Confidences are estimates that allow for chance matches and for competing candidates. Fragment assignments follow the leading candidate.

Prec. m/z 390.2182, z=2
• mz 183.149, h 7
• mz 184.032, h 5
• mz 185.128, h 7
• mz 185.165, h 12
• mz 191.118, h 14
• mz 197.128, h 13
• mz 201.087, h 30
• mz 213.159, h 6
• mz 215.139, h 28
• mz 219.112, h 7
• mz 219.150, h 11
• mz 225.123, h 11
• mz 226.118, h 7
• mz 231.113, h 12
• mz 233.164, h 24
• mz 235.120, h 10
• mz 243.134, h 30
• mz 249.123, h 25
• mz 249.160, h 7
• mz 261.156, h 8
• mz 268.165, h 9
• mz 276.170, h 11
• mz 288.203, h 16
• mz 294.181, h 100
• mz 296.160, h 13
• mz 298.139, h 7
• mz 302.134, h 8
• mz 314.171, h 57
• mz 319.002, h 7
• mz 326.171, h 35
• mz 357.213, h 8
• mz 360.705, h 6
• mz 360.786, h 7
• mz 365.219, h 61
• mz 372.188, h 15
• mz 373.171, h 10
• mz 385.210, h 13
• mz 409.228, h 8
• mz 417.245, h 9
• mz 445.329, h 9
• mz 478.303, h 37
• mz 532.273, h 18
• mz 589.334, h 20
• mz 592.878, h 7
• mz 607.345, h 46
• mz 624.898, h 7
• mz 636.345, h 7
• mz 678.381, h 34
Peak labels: y2 +FK 294.181; y3 +A 365.219; y4 +L 478.303; y5 +E 607.345; y6 +A 678.381; b3 +TAE 302.134; y2-H2O 276.170; y5-H2O 589.334; internal-AEL-H2O 296.160; internal-AEL 314.171; internal-AELA 385.210
Peptide: TAELAFK
Match confidence: firm
Calculated monoisotopic mass: 778.4225 Da | Precursor error: -0.8 ppm | Explained intensity: 46% | Organism: Chlorobaculum tepidum | Observed mass: 778.422 Da

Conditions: Sample origin: Chlorobaculum tepidum TLS. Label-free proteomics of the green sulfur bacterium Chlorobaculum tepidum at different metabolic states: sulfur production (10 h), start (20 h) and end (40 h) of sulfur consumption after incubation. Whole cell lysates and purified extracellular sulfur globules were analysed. Sample details: material: whole cell lysate; time: 40 hours post incubation. Proteolysis: trypsin. Ion dissociation was performed by HCD.